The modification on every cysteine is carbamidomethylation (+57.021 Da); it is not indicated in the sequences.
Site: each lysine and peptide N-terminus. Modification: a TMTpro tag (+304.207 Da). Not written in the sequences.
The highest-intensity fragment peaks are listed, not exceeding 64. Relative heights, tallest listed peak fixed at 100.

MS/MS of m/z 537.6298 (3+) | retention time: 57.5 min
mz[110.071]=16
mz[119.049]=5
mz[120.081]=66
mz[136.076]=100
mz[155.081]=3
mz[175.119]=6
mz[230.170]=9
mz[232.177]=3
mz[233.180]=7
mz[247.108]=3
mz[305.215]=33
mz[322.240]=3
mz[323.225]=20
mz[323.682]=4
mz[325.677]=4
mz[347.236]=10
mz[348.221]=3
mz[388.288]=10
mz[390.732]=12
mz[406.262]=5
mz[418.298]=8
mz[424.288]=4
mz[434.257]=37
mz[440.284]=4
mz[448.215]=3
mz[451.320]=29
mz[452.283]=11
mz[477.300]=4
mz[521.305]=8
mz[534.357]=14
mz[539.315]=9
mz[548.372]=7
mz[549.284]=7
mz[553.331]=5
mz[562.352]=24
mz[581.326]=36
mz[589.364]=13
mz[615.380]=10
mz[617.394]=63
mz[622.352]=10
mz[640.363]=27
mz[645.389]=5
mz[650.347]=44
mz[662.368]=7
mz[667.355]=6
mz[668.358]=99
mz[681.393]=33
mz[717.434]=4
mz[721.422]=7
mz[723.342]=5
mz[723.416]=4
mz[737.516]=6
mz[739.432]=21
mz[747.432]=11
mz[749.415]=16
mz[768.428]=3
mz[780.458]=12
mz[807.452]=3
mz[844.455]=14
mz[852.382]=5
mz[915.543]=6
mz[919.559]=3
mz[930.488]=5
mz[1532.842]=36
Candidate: EFSVYM[Oxidation]T[Dehydrated]K (probable)
Modifications: oxidation on M6 and dehydration on T7; Precursor error: +0.3 ppm; Backbone bonds with an ion: 7 of 7
Peak annotations: imm. F (120.081) | imm. Y (136.076) | intact tag (305.215) | a1 (406.262) | b1 (434.257) | y1 (451.320) | y2 (534.357) | a2 (553.331) | b2 (581.326) | y3-CH4SO (617.394) | a3 (640.363) | b3-H2O (650.347) | b3 (668.358) | y3 (681.393) | b4-H2O (749.415) | y4-CH4SO (780.458) | y4 (844.455) | b5 (930.488)

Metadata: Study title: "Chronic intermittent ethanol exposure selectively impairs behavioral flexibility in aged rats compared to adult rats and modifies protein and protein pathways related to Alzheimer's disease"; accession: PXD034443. Material from Rattus norvegicus was analysed. Conditions of this sample: material: hippocampus; time: aged (70 weeks old at start); tmt mix: ethanol gavage and water gavage rats; fraction: 6. Digestion of the proteins employed trypsin. Instrument used: Q Exactive HF.